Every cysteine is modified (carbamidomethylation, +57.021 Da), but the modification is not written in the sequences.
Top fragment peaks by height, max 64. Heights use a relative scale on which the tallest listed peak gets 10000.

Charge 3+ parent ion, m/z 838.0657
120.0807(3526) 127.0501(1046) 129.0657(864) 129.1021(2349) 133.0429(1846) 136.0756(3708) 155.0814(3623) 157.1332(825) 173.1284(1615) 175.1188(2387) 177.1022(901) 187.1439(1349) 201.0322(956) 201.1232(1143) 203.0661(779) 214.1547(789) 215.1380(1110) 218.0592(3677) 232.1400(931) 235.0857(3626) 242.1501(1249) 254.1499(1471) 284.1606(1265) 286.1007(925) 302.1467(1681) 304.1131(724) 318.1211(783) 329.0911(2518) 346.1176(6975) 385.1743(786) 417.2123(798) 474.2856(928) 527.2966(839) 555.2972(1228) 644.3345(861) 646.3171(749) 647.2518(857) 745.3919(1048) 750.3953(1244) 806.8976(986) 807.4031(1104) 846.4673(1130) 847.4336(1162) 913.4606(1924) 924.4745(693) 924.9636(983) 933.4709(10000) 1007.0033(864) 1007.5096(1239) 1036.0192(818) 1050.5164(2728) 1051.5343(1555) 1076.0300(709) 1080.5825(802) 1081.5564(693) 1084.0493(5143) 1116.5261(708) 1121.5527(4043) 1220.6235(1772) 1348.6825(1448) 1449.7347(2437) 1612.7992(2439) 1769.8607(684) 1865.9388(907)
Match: CGQPGFPGVYTQVAHYFEWIR (confidence 99%)
Mods: only the fixed ones
Theoretical neutral mass: 2511.1794 Da
Share of listed intensity explained: 69%
Species: Dicentrarchus labrax
Order not shown by the fragments: C1-G2, P4-G5, P7-V9, F17-E18, W19-I20
Annotation: 120.0807 immonium F, 133.0429 a1+, 136.0756 immonium Y, 155.0814 PG internal, 175.1188 y1+, 218.0592 b2+, 254.1499 PGV internal, 318.1211 a3+, 329.0911 b3-NH3+, 346.1176 b3+, 417.2123 PGVY internal, 474.2856 y3+, 555.2972 PGFPGV internal, 646.3171 PGVYTQ internal, 647.2518 b6+, 750.3953 y5+, 806.8976 y12++, 807.4031 y12++ 13C, 847.4336 y13-H2O++, 913.4606 y6+, 924.4745 y15-H2O++, 924.9636 y15-NH3++, 933.4709 y15++, 1007.0033 y16++, 1007.5096 y16++ 13C, 1050.5164 y7+, 1084.0493 y18++, 1121.5527 y8+, 1220.6235 y9+, 1348.6825 y10+, 1449.7347 y11+, 1612.7992 y12+, 1865.9388 y15+

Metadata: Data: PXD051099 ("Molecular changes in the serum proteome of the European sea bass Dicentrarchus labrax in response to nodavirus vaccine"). Sample source (organism): Dicentrarchus labrax. The sample: material: blood serum. Proteolysis was carried out with trypsin. Mass spectrometer used: Orbitrap Exploris 480.